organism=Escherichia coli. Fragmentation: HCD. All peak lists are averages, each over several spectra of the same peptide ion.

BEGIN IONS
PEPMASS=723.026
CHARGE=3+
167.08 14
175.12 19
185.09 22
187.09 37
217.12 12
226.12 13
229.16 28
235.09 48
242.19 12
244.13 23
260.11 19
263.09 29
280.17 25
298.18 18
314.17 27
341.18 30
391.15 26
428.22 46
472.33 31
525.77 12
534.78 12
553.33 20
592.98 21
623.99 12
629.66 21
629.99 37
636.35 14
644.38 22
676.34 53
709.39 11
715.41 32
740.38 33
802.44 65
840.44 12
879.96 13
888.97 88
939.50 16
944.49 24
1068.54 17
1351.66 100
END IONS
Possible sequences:
#1 MMQPSIKPADEHSAGDIIAR: very strong
Modifications: none; Elemental formula: C91H151N27O30S2; Calculated monoisotopic mass: 2166.0562 Da; Intensity explained: 72%; Order not shown by the fragments: S5-I6, P8-D10, G15-D16, I17-A19
Matched peaks: 167.08 int(PS-H2O); 175.12 y1; 185.09 int(PS); 226.12 int(QP); 235.09 a2; 242.19 int(IK); 260.11 int(MQ); 263.09 b2; 280.17 int(PSI-H2O); 298.18 int(PSI); 391.15 b3; 472.33 y4; 525.77 y10-H2O^2+; 534.78 y10^2+; 592.98 y17^3+; 644.38 y6; 676.34 y13^2+; 715.41 y7; 740.38 y14^2+; 802.44 y8; 840.44 y16^2+; 879.96 y17-H2O^2+; 888.97 y17^2+; 939.50 y9; 944.49 y18-NH3^2+; 1068.54 y10; 1351.66 y13